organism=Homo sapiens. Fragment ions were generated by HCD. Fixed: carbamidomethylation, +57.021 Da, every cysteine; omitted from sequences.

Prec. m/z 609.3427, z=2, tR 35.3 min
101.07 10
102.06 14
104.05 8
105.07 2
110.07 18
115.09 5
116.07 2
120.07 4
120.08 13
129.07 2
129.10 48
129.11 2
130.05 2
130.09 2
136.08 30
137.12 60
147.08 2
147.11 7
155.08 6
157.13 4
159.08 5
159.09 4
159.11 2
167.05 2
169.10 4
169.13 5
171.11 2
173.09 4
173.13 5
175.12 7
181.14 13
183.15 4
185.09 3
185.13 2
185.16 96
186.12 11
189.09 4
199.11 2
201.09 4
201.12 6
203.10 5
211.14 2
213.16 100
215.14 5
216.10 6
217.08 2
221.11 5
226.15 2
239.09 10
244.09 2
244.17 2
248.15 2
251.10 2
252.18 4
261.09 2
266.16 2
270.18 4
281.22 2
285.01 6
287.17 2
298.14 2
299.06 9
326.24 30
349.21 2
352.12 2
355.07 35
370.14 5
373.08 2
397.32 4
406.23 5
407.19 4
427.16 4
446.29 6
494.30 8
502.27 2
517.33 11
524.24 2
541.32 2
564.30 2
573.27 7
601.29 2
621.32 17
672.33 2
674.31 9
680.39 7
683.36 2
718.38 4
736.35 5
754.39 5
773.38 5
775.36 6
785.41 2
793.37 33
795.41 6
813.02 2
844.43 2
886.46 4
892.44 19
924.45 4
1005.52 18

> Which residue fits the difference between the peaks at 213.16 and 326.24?
Gap of 113.08 observed, consistent with residue mass 113.08 for leucine or isoleucine (L/I).

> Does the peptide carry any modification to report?
No modification to report.

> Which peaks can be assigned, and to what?
120.07 is y1; 221.11 is y2; 349.21 is y3; 406.23 is y4; 564.30 is y6; 621.32 is y7; 736.35 is y8; 793.37 is y9; 892.44 is y10; 1005.52 is y11; 213.16 is b2; 326.24 is b3; 102.06 is y1-H2O; 203.10 is y2-H2O; 775.36 is y9-H2O; 185.16 is a2; 159.08 is int. GT; 186.12 is int. GK; 216.10 is int. GGT; 270.18 is int. LVG; 287.17 is int. TGK

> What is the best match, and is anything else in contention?
LVLVGDGGTGKTT (0.99)

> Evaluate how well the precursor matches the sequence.
Theory gives m/z 609.3404; the error is then +3.7 ppm.

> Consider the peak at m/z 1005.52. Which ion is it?
m/z 1005.52, ion y11, the last 11 residues (LVGDGGTGKTT), charge 1+.

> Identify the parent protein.
GTP-binding nuclear protein Ran (RAN, P62826), residues 13 to 25.

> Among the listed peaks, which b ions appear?
b2 and b3.